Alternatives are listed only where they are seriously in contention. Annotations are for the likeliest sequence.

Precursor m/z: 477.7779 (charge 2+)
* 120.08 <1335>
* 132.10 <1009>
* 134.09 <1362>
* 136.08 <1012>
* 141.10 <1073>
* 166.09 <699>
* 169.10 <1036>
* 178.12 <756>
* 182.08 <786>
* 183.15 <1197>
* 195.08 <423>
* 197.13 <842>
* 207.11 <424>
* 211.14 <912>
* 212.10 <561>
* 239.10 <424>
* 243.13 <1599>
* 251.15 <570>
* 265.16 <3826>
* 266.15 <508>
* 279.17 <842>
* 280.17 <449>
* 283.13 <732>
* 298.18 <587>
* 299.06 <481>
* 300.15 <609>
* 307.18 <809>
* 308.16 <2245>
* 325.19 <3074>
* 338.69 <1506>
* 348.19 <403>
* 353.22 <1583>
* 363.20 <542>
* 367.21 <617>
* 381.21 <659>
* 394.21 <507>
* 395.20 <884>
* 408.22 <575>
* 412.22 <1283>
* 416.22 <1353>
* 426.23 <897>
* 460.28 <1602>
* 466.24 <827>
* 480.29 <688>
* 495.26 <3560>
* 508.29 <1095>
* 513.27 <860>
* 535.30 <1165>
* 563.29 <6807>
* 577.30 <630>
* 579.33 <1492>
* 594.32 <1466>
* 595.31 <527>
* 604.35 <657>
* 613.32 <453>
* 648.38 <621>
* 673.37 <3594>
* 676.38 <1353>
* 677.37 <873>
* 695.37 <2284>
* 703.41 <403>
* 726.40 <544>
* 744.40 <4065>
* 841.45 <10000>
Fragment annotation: 166.09: y1 +F, 279.17: y2 +L, 416.22: y3 +H, 673.37: y6 +SGL, 744.40: y7 +A, 841.45: y8 +P, 211.14: b2 +IP, 426.23: b5 +ASG, 676.38: b7 +LH, 338.69: b7++, 726.40: y7-H2O, 412.22: y8-H2O++, 408.22: b5-H2O, 183.15: a2, 648.38: a7, 395.20: internal-SGLH, 563.29: internal-PASGLH, 120.08: imm. F
Assignment: IPASGLHLF
Estimated confidence: 99%
Other contenders: none
Mods: none
Calculated monoisotopic mass: 953.5335 Da
Precursor mass error: +8.2 ppm
Intensity explained: 44%
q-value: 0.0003
Precursor neutral mass: 953.541 Da

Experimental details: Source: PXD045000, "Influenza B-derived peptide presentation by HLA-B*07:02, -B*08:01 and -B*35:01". The analysed material came from Homo sapiens. The sample: strain: C1R.B*35:01; material: B-lymphoblastoid cells; genotype: transfected with HLA-B*35:01; treatment: uninfected; extract: HLA class I peptides immunopurified with W6/32 antibody; fraction: pool 1. A protease was not used on the sample before the peptides were measured. Instrument: Q Exactive.